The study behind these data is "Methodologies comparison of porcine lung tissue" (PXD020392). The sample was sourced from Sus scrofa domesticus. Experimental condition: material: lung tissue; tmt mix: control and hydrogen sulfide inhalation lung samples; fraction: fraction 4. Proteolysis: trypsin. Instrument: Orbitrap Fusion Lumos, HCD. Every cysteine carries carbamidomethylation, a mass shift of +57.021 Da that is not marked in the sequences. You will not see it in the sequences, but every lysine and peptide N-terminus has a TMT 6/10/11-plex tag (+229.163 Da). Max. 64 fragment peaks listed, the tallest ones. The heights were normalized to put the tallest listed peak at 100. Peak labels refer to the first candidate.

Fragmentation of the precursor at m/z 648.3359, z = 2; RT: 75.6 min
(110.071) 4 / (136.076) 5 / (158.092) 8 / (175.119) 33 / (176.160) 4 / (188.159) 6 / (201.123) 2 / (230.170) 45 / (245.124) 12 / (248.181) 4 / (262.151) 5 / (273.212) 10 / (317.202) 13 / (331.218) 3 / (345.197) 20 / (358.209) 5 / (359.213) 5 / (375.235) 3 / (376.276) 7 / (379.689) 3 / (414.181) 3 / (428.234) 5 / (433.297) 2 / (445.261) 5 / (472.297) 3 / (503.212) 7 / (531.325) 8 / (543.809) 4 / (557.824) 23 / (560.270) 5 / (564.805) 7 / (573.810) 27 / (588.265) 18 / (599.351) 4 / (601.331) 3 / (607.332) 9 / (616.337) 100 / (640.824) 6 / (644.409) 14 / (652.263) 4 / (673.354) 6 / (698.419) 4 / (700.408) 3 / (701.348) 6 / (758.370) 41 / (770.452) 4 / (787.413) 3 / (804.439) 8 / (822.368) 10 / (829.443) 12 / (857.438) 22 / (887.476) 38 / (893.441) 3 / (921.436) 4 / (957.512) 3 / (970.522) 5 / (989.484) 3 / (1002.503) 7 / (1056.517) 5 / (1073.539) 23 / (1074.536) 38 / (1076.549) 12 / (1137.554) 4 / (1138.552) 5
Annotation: 175.12 [y_1], 262.15 [y_2], 375.24 [y_3], 531.33 [y_5], 644.41 [y_6], 804.44 [y_7], 345.20 [b_1], 652.26 [b_3], 822.37 [b_5], 921.44 [b_6], 158.09 [y_1-NH3], 245.12 [y_2-NH3], 358.21 [y_3-NH3], 787.41 [y_7-NH3], 887.48 [y_8-CH4SO], 428.23 [b_2-CH4SO], 588.27 [b_3-CH4SO], 701.35 [b_4-CH4SO], 758.37 [b_5-CH4SO], 857.44 [b_6-CH4SO], 970.52 [b_7-CH4SO], 317.20 [a_1], 893.44 [a_6], 616.34 [prec-CH4SO++], 230.17 [cleaved tag]
Putative peptide: DM[Oxidation]CIGVISR
How sure: near certain, 99%
Modifications: oxidation on M2 | Neutral mass: 1294.657 Da